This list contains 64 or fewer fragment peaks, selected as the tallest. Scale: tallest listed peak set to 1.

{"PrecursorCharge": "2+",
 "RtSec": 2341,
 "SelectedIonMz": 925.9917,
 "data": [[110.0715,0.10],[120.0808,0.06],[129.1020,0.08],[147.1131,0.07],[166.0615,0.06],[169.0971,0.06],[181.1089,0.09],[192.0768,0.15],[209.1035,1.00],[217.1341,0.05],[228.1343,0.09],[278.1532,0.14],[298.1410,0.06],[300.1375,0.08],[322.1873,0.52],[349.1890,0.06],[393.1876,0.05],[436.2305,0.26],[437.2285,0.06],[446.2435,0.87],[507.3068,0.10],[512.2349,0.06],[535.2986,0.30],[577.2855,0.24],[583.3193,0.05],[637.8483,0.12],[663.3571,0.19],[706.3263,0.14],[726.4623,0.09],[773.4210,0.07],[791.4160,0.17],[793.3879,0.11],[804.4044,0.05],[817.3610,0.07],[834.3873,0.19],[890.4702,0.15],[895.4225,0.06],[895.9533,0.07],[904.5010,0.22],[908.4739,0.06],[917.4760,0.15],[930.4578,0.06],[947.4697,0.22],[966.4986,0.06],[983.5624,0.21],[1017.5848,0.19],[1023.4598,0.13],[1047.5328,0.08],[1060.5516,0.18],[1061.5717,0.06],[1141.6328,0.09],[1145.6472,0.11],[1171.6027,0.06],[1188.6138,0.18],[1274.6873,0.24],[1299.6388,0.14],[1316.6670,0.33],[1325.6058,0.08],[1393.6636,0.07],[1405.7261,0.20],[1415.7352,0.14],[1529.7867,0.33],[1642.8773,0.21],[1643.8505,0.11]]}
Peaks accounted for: 147.11 = y1 +K | 278.15 = y2 +M | 349.19 = y3 +A | 446.24 = y4 +P | 577.29 = y5 +M | 706.33 = y6 +E | 834.39 = y7 +Q | 947.47 = y8 +L | 1060.55 = y9 +L | 1188.61 = y10 +Q | 1316.67 = y11 +Q | 1415.74 = y12 +V | 1529.79 = y13 +N | 1642.88 = y14 +I | 890.47 = y15++ +H | 209.10 = b2 +AH | 322.19 = b3 +I | 436.23 = b4 +N | 535.30 = b5 +V | 663.36 = b6 +Q | 791.42 = b7 +Q | 904.50 = b8 +L | 1017.58 = b9 +L | 1145.65 = b10 +Q | 1274.69 = b11 +E | 637.85 = b11++ | 1405.73 = b12 +M | 129.10 = y1-H2O | 817.36 = y7-NH3 | 1299.64 = y11-NH3 | 181.11 = a2 | 507.31 = a5 | 917.48 = p-NH3++ | 169.10 = internal-PA | 228.13 = internal-IN | 300.14 = internal-MPA | 110.07 = Imm-H
Sequence: AHINVQQLLQEMPAMK
Probability correct: 90%
Other contenders: nothing close
Modified residues: none | Molecular formula: C80H135N23O23S2 | Theoretical neutral mass: 1849.9543 Da | Error: +7.9 ppm | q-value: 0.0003 | Taxon: Cellulophaga lytica

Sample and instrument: The study covers Cellulophaga lytica and Pseudosulfitobacter pseudonitzschiae. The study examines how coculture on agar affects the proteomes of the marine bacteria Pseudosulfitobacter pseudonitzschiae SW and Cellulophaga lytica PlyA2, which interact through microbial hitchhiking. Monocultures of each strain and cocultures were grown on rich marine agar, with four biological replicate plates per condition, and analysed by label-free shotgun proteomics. Protease for the digest: trypsin. Peptides were fragmented with HCD and the spectra were recorded on Orbitrap Exploris 480.